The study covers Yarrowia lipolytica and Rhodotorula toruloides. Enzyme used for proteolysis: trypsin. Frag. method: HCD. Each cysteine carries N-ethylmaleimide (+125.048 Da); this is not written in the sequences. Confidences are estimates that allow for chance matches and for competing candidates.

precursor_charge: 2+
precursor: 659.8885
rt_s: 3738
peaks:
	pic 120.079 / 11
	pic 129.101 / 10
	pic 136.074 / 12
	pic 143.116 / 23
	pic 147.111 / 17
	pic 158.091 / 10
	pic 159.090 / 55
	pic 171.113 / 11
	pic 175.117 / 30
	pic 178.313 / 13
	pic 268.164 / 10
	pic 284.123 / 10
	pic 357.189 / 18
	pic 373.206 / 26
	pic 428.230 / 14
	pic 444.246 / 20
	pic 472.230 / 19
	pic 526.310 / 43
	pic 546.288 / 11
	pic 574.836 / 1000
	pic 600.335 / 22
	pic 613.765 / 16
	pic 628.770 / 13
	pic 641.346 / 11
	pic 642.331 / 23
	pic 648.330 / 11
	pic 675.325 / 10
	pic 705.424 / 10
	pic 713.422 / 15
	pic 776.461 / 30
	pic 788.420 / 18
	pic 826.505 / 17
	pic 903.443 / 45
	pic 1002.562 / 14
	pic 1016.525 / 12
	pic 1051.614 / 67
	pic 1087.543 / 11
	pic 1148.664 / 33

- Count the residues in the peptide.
  13 residues.

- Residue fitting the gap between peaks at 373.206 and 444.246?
  The match is alanine (A): gap 71.040, residue mass 71.037.

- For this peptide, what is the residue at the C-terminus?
  Lysine, i.e. K.

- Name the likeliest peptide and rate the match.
  GLPPQLIGVAPEK
How sure: 99%
Other contenders: none close

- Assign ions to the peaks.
  129.10 = y1-H2O | 143.12 = a2 | 147.11 = y1 | 171.11 = b2 | 268.16 = b3 | 373.21 = y3 | 444.25 = y4 | 526.31 = y10 2+ | 574.84 = y11 2+ | 600.34 = y6 | 713.42 = y7 | 776.46 = b8 | 826.51 = y8 | 1051.61 = y10 | 1148.66 = y11

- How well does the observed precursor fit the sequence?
  The computed m/z is 659.8901; the error is therefore -2.4 ppm.

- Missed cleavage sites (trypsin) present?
  None were missed.

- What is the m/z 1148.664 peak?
  m/z 1148.664 is assigned as y11, that is, the last 11 residues (PPQLIGVAPEK), charge 1+.